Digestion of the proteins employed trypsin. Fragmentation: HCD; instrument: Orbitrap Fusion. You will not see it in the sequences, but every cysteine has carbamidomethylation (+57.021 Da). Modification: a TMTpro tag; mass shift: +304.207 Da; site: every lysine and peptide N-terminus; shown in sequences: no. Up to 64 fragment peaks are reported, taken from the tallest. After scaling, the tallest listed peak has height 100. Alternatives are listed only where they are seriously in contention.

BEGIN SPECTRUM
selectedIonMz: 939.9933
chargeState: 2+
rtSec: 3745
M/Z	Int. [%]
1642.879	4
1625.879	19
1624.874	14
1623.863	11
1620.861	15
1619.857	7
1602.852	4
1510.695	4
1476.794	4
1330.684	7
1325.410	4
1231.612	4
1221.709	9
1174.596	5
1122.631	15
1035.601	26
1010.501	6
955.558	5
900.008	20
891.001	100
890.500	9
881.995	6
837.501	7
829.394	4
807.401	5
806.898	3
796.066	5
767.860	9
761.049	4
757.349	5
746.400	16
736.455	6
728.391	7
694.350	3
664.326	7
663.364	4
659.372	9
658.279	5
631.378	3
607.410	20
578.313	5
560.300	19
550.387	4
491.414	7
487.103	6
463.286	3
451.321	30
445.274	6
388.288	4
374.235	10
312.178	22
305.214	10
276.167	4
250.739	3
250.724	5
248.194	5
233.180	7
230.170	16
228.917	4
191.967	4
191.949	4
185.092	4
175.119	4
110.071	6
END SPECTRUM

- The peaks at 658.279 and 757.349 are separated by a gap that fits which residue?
  The difference is 99.070, which corresponds to valine (V), residue mass 99.068.

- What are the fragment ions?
  185.09: internal-SP; 305.21: cleaved tag; 445.27: b2-H3PO4; 451.32: y1; 550.39: y2; 560.30: b3-H3PO4; 607.41: y3; 658.28: b3; 659.37: b4-H3PO4; 736.46: y4; 746.40: b5-H3PO4; 757.35: b4; 837.50: y5; 891.00: parent-H3PO4^2; 1035.60: y7; 1122.63: y8; 1174.60: b9-H3PO4; 1221.71: y9; 1231.61: b10-H3PO4; 1330.68: b11-H3PO4

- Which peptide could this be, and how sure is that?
  S[+79.9663]ADVSPTTEGVK (0.99)

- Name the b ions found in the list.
  b3 and b4.

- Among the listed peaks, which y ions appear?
  y1, y2, y3, y4, y5, y7, y8 and y9.

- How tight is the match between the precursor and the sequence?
  Error in ppm: +4.7 (calculated m/z 939.9889).